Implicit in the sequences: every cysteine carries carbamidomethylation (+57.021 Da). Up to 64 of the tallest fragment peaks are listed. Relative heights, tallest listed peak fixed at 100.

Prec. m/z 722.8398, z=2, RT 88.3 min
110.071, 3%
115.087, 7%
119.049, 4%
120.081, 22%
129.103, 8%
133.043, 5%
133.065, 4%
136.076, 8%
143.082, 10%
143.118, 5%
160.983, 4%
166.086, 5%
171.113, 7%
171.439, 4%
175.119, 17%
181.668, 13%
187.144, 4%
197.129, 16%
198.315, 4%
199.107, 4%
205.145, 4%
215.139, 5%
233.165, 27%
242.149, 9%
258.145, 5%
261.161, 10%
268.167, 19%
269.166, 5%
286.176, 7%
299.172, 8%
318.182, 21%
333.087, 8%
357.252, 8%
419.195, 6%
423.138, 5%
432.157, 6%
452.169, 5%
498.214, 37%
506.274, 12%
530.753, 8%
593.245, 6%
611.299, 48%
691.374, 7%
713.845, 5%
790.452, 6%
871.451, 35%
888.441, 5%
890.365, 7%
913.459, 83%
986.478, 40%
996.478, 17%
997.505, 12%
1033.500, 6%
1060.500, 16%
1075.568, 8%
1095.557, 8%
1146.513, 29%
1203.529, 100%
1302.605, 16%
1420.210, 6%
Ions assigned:
115.09 a2
120.08 immonium F
133.04 immonium C(cam)
136.08 immonium Y
143.08 b2
143.12 AV-CO internal
171.11 AV internal
175.12 y1
233.17 FI-CO internal
242.15 b3
261.16 FI internal
299.17 b4
333.09 GCD internal
432.16 VGCD internal
498.21 y3
611.30 y4
871.45 y6
986.48 y7
1146.51 y8
1203.53 y9
1302.61 y10
Suggested sequence: AAVGCDFIICYR
Certainty: very high, 99%
Elemental formula: C63H97N17O18S2; Monoisotopic mass: 1443.6639 Da; Mass error: +0.8 ppm; Explained intensity: 55%; Bond coverage: 8 of 11; Protein match: Probable NADPH dependent 2,4-dienoyl-CoA reductase FadH (2,4-dienoyl coenzyme A reductase) (4-enoyl-CoA reductase) (fadH, O50431); Residues: 206-217; Species: Mycobacterium tuberculosis; Precursor neutral mass: 1443.665 Da; Order not shown by the fragments: F7-I8, C10-Y11
Likely co-fragmented peptide: ITAVM(ox)PFYPYAR (2+), giving b2 215.14, b3 286.18, y4 506.27, y7 913.46, y8 1060.50

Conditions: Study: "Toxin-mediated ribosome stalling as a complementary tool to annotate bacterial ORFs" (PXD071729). Sample organism: Mycobacterium tuberculosis H37Rv. enzyme=trypsin. The instrument used was Orbitrap Eclipse.